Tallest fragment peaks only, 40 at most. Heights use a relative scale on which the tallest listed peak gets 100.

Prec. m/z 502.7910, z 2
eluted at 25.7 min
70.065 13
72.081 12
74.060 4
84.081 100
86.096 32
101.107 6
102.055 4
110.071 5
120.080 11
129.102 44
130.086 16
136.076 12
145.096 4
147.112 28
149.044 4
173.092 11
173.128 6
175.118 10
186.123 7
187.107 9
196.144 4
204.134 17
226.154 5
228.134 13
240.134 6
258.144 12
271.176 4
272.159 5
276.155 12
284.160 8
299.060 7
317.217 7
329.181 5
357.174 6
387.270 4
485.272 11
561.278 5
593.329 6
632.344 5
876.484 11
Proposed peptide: KPK(cm)FELGK
Chance of being right: 70%
Other candidates: something unlisted, probability 30%
Observed mass: 1003.567 Da
Annotated peaks: immonium P at 70.065, immonium K-NH3 at 84.081, immonium L/I at 86.096, a1 at 101.107, immonium E at 102.055, immonium F at 120.080, y1-H2O at 129.102, y1-NH3 at 130.086, y1 at 147.112, y2-H2O at 186.123, y2-NH3 at 187.107, y2 at 204.134, b2 at 226.154, y3 at 317.217, y5 at 593.329, y7 at 876.484

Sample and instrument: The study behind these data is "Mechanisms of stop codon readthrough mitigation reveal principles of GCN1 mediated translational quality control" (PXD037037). The study's record names Caenorhabditis elegans and Homo sapiens. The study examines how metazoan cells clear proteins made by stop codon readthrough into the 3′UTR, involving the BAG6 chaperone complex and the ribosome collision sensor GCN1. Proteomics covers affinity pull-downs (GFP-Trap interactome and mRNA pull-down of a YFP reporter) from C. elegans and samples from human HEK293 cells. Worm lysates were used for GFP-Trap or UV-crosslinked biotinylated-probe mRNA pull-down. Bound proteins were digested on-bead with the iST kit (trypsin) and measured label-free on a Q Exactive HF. The digest was prepared with trypsin. For these measurements the instrument was Q Exactive HF and fragmentation was done by HCD.